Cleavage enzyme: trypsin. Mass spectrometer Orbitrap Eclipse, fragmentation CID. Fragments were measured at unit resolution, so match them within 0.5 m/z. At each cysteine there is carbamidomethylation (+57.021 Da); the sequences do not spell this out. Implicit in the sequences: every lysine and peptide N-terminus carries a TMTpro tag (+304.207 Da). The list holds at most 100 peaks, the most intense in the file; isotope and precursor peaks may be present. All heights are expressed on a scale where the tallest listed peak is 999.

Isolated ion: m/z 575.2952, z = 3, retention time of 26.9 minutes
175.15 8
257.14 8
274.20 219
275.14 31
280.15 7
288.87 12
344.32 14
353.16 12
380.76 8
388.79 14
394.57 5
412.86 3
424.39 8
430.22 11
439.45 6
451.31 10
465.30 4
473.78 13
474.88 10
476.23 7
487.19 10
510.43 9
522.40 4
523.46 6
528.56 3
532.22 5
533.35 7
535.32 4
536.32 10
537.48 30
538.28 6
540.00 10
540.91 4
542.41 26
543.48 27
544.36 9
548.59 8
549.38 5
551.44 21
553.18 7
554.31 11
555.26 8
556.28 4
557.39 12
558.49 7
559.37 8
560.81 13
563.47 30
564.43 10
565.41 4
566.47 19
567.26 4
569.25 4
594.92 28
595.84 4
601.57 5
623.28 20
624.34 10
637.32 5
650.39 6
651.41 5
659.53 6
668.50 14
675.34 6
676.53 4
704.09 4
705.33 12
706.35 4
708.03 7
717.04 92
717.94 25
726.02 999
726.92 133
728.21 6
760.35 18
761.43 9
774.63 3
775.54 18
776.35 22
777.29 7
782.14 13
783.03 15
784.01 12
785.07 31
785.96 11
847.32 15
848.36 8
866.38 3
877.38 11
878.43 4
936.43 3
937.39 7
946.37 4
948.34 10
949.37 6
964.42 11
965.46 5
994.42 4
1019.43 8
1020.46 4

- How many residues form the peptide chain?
  Residue count: 13.

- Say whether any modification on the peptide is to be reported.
  Nope.

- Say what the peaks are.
  y2 +VR: 274.20
b5: 776.35
b8++ +TSH: 551.44
b9++ +S: 594.92
b11++ +FD: 726.02
b8-H2O++: 542.41
b11-H2O++: 717.04
b5 iso1: 777.29

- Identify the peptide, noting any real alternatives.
  GNTQATSHSFDVR, 99%

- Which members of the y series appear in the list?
  y2.